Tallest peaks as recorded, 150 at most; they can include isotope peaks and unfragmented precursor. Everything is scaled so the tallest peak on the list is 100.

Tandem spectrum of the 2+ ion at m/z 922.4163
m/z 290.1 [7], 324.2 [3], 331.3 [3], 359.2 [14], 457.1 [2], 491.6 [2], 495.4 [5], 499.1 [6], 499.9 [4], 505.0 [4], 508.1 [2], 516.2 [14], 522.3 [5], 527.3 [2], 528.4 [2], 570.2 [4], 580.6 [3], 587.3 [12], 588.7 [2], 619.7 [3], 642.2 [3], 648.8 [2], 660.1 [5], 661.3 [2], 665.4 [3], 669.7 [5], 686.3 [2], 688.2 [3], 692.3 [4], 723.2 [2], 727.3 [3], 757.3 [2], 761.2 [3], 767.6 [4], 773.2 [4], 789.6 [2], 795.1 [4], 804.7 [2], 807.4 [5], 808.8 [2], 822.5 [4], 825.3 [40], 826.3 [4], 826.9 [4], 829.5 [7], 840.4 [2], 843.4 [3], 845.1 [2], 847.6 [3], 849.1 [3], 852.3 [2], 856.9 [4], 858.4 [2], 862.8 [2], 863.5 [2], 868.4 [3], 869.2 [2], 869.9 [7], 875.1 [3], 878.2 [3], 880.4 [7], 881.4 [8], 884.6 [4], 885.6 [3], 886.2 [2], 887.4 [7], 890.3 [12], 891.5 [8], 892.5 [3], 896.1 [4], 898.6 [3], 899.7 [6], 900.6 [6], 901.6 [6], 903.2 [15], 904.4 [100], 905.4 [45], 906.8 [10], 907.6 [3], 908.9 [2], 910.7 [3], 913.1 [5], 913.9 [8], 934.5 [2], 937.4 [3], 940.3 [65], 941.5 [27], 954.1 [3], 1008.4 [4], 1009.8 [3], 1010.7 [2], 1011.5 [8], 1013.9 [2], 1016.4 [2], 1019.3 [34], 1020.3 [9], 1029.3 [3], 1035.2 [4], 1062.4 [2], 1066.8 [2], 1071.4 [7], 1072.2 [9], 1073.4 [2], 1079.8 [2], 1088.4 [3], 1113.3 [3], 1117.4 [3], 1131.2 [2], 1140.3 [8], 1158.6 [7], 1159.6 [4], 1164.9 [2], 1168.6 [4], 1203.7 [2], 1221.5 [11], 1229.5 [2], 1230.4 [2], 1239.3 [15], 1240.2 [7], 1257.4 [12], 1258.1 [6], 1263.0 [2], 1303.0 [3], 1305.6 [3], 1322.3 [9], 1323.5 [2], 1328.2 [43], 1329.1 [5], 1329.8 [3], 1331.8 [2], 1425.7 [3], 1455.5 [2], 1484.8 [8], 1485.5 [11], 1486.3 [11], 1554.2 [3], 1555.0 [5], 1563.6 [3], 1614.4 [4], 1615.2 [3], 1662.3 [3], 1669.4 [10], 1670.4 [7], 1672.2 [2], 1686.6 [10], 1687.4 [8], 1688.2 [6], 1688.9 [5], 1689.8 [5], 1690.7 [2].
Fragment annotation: 290.1 y2, 516.2 y4, 587.3 y5, 686.3 y6, 904.4 y8, 1019.3 y9, 1221.5 y11, 1322.3 y12, 1485.5 y13, 359.2 b1, 522.3 b2, 825.3 b5, 940.3 b6, 1071.4 b7, 1257.4 b9, 1328.2 b10, 1669.4 b13, 499.1 y4-NH3, 570.2 y5-NH3, 886.2 y8-H2O, 1117.4 y10-NH3, 692.3 b4-H2O, 807.4 b5-H2O, 1140.3 b8-H2O, 1239.3 b9-H2O, 826.3 b5 isotope, 905.4 y8 isotope, 941.5 b6 isotope, 1020.3 y9 isotope, 1240.2 b9-H2O isotope, 1329.1 b10 isotope, 1486.3 y13 isotope, 1670.4 b13 isotope
Peptide matches:
  (tmt)-EYTSDDMSVAPEDR - high, 99%
Calculated mass: 1842.8145 Da; Precursor mass error: +1.9 ppm; Bond coverage: 11 of 13; Protein: Brefeldin A-inhibited guanine nucleotide-exchange protein 1 (Arfgef1, G3X9K3); Organism: Mus musculus; Precursor neutral mass: 1842.818 Da

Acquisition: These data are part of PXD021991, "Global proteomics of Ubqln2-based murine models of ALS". Organisms in this study: Homo sapiens and Mus musculus. Conditions of this sample: material: hippocampus; tmt channels: Ubqln2 knockout and wild type littermates mixed; method: TMT10-plex SPS-MS3, Orbitrap Fusion; fraction: 4. Proteolytic enzyme: trypsin. The method of fragmentation was CID. The fragment scans are low resolution (about ±0.5 m/z).